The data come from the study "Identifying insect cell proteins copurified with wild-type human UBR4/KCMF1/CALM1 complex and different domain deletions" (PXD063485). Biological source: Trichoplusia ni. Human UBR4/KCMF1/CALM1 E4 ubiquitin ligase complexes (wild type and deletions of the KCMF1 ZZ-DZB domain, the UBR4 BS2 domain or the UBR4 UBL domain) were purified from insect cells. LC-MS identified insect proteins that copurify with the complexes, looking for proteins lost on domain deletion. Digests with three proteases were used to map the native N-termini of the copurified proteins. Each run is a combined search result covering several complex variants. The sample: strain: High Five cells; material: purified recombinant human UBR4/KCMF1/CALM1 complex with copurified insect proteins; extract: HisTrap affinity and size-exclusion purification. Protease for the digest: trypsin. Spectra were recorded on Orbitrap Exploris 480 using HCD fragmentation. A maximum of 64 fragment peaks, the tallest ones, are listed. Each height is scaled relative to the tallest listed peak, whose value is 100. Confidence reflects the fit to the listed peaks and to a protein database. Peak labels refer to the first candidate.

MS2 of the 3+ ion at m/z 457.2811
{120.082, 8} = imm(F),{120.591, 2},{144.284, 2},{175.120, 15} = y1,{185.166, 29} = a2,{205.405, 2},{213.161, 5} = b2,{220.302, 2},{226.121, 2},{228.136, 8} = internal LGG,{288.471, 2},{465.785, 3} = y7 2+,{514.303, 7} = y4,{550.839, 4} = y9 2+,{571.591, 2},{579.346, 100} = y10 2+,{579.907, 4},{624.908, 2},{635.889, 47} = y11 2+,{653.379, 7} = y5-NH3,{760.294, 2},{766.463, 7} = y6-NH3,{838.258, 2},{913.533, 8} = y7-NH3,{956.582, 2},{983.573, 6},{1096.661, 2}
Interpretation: VLGGLFLRPLER - 99%
PTMs: none
Theoretical neutral mass: 1368.8242 Da
Error: -2.0 ppm
Bonds covered: 6 of 11
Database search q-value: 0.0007
Protein's organism: Trichoplusia ni
Measured neutral mass: 1368.821 Da